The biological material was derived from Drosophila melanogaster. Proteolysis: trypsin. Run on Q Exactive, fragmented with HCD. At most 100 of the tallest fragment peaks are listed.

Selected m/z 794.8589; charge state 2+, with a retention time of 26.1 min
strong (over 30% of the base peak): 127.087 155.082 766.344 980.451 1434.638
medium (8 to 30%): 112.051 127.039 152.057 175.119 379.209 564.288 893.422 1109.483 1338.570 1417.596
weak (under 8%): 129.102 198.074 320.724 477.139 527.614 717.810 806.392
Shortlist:
1. GPPNNESSNQGQGFR: 0.99
Chemical formula: C64H97N23O25
Mass error: +0.4 ppm
Explained intensity: 83%
Bond coverage: 9 of 14
Stretches of unproven order: P3-N5, N9-Q10, G11-Q12, G13-F14
Peak assignments: y1 at 175.12 | y3 at 379.21 | y5 at 564.29 | y7 at 806.39 | y8 at 893.42 | y9 at 980.45 | y10 at 1109.48 | y13 at 1434.64 | y14 2+ at 766.34 | b2 at 155.08 | y13-NH3 at 1417.60 | a2 at 127.09